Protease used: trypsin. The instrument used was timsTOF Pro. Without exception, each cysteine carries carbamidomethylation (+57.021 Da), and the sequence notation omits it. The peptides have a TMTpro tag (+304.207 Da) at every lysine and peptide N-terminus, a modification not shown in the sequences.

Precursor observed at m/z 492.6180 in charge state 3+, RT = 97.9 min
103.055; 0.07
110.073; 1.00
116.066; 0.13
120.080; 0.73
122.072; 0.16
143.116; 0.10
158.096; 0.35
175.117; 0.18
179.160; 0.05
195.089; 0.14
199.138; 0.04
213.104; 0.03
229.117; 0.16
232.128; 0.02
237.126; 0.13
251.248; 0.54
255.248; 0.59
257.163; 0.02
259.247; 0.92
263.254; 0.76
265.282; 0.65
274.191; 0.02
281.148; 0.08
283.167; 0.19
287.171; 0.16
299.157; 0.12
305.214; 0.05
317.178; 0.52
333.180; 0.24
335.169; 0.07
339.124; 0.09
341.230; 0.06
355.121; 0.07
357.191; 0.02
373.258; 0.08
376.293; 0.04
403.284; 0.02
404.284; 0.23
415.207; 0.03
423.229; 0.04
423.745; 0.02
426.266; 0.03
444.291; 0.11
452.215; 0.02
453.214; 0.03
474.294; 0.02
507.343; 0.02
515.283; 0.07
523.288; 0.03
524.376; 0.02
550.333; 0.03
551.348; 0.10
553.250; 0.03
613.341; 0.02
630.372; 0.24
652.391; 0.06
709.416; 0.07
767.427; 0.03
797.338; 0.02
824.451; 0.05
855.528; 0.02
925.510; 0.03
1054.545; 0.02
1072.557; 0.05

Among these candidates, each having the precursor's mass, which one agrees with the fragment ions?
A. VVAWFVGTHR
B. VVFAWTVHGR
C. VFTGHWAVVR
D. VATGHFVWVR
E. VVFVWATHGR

C

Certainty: near certain
Identified fragments: 110.073 [imm(H)] | 120.080 [imm(F)] | 175.117 [y1] | 257.163 [y2-NH3] | 274.191 [y2] | 305.214 [cleaved tag] | 357.191 [int WAV] | 373.258 [y3] | 376.293 [a1] | 404.284 [b1] | 423.745 [b5(2+)] | 444.291 [y4] | 551.348 [b2] | 613.341 [y5-NH3] | 630.372 [y5] | 652.391 [b3] | 709.416 [b4] | 767.427 [y6] | 824.451 [y7] | 925.510 [y8] | 1054.545 [y9-H2O] | 1072.557 [y9]